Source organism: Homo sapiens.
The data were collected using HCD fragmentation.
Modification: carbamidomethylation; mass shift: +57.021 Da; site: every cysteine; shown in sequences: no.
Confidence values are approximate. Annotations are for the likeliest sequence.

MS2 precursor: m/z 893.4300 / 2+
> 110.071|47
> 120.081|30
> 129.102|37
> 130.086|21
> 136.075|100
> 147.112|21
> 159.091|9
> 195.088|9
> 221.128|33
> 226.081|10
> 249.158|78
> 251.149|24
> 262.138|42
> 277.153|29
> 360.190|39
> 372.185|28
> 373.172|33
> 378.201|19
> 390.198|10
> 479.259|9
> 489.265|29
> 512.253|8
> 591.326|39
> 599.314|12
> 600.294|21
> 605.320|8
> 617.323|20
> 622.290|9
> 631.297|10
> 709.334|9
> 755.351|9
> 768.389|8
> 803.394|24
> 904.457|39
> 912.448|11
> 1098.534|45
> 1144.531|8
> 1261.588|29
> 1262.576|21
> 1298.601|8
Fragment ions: y1 +K (147.112), y2 +D (262.138), y3 +Q (390.198), y4 +V (489.265), y5 +Q (617.323), y6 +W (803.394), y7 +T (904.457), y9 +GH (1098.534), y10 +Y (1261.588), y10++ (631.297), y12++ +TF (755.351), b2 +YL (277.153), b3 +T (378.201), y1-H2O (129.102), y1-NH3 (130.086), y3-H2O (372.185), y3-NH3 (373.172), y5-H2O (599.314), y5-NH3 (600.294), y8-H2O++ (512.253), y10-H2O++ (622.290), b3-H2O (360.190), a2 (249.158), internal-GH (195.088), Imm-H (110.071), Imm-F (120.081), Imm-Y (136.075), Imm-W (159.091)
Leading candidate: YLTFYGHTWQVQDK
Match probability: 99%
Modified residues: none
Precursor error: -3.8 ppm
Explained intensity: 81%
Bond coverage: 11 of 13
Protein: Gamma-butyrobetaine dioxygenase (BBOX1, O75936)
Residues: 173-186
Taxon: Homo sapiens
Measured neutral mass: 1784.845 Da
Order taken from the database: Y1-L2, G6-H7